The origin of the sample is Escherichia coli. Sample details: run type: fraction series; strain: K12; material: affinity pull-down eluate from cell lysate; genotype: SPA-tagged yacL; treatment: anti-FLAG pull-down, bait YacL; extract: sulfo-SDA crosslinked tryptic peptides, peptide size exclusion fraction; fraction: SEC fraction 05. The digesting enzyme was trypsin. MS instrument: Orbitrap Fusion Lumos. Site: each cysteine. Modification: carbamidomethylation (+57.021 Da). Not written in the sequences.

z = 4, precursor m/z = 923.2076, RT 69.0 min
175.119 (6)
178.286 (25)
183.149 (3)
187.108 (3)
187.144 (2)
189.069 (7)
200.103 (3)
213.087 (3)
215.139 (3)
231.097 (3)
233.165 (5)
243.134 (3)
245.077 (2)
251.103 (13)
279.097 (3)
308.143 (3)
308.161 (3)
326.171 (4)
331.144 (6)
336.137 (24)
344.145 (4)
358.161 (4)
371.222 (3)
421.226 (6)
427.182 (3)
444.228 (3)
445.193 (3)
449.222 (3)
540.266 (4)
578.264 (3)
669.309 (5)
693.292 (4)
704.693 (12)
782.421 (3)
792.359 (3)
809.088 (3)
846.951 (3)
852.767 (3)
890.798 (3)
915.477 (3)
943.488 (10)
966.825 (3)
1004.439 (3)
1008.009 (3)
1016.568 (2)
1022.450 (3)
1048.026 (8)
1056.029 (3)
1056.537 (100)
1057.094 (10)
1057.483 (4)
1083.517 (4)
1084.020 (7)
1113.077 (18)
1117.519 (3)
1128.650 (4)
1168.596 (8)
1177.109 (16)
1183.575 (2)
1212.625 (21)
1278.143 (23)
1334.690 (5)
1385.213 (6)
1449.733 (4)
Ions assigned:
175.119 y(1)
187.144 int TI-CO
189.069 b(2)
200.103 int AQ
213.087 int ET-H2O
215.139 int TI
231.097 int ET
243.134 int IE
245.077 int ED
308.143 a(3)
331.144 int MAQ
336.137 b(3)
344.145 int EDV
358.161 int IED
371.222 y(6)++
421.226 a(4)
444.228 int IMAQ
445.193 int DVET
449.222 b(4)
578.264 b(5)
693.292 b(6)
704.693 y(19)+++
782.421 y(14)++
792.359 b(7)
943.488 y(17)++
966.825 y(26)+++
1004.439 b(9)-H2O
1008.009 y(18)++
1022.450 b(9)
1048.026 y(19)-NH3++
1056.537 y(19)++
1113.077 y(20)++
1117.519 b(10)-H2O
1168.596 y(21)-NH3++
1177.109 y(21)++
1212.625 y(22)++
1278.143 y(23)++
1334.690 y(24)++
1385.213 y(25)++
1449.733 y(26)++
Sequences that fit: {"MGFIEDVETIMAQIPEGHQTALFSATMPEAIRR": "99%"}
Monoisotopic mass: 3688.8052 Da; Precursor error: -1.0 ppm; Explained intensity: 74%; Cleavages seen: 18 of 32; Source protein: ATP-dependent RNA helicase DeaD (deaD, Q8XA87); Location: 164-196; Stretches of unproven order: M1-G2, G17-Q19, T20-M27, P28-R32